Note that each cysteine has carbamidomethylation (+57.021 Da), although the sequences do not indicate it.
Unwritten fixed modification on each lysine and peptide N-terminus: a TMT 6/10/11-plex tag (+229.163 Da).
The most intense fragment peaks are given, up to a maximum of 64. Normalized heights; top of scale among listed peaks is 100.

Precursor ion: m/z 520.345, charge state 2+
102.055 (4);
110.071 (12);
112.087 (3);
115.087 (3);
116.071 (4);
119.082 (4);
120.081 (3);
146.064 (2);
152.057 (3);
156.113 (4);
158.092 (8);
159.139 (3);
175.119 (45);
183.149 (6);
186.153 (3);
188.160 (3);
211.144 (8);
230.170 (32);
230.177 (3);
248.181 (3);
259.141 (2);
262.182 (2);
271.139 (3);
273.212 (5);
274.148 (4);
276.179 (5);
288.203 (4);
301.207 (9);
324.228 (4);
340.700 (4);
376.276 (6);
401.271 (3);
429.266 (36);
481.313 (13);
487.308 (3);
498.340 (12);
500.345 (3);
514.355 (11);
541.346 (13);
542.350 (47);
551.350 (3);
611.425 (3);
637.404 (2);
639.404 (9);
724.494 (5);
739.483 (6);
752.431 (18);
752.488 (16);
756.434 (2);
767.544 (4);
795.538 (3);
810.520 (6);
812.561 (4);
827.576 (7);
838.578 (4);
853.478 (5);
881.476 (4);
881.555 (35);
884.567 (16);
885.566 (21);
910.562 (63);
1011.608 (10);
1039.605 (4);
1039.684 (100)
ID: AQIPILR (probable, 95%)
Calculated mass: 1038.6753 Da | Intensity explained: 53% | Backbone bonds with an ion: 6 of 6 | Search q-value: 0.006 | Organism: Homo sapiens | Neutral mass: 1038.675 Da | Residues whose order the peaks leave open: none
Annotated peaks: imm(R-NH3) 112.087, y1-NH3 158.092, y1 175.119, intact tag 230.170, a1 273.212, y2 288.203, b1 301.207, internal-IPI 324.228, a2 401.271, b2 429.266, y4-NH3 481.313, y4 498.340, a3 514.355, b3 542.350, y5 611.425, b4 639.404, a5 724.494, y6 739.483, b5 752.488, parent 1039.684

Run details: The sample was obtained from Homo sapiens. The sample: material: esophageal biopsy; multiplexed: Barrett's esophagus, paired adjacent normal and non-Barrett's control biopsies. The peptides result from digestion with trypsin. These spectra were measured on Q Exactive HF-X. Fragment peaks have been charge-reduced to 1+ wherever their charge could be determined.